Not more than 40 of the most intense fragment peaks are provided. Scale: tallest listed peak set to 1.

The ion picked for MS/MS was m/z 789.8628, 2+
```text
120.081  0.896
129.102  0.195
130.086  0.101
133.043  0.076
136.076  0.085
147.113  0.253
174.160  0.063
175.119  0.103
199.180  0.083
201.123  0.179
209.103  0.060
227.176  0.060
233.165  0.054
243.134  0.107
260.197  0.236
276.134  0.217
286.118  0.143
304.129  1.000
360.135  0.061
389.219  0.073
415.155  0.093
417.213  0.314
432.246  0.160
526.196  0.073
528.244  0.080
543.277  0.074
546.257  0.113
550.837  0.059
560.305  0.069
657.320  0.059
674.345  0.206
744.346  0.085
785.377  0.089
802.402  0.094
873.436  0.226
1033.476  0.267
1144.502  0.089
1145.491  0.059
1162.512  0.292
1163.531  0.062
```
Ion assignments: y1 (147.113), y2 (260.197), y4 (432.246), y5 (560.305), y6 (674.345), y7 (802.402), y8 (873.436), y9 (1033.476), y10 (1162.512), b2 (304.129), b3 (417.213), b4 (546.257), y1-H2O (129.102), y1-NH3 (130.086), y5-NH3 (543.277), y6-NH3 (657.320), y7-NH3 (785.377), y10-H2O (1144.502), y10-NH3 (1145.491), b2-H2O (286.118), b4-H2O (528.244), a2 (276.134), a3 (389.219), int. LE (243.134), int. C[Carbamidomethyl]AQ (360.135), int. NQGD (415.155), F immonium (120.081), C(cam) immonium (133.043)
Proposed sequence: [Formyl]-QFLEC[Carbamidomethyl]AQNQGDIK
ID confidence: high
Modifications: formylation on the N-terminus and carbamidomethylation on C5 | Precursor error: -2.1 ppm | Intensity explained: 85% | Measured neutral mass: 1577.711 Da

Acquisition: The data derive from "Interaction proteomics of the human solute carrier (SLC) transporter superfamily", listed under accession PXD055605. Organism of origin: Homo sapiens. Conditions of this sample: strain: HEK 293 Jump In T-REx; material: cells; genotype: overexpression of strep-HA-tagged SLC15A3; treatment: doxycycline induction; dose: 1 µg/mL doxycycline; time: 24 h induction; medium: high-glucose DMEM with 10% FBS; extract: StrepTactin affinity purification. The protein sample was treated with trypsin for digestion. The spectra come from Q Exactive, and fragmentation was by HCD.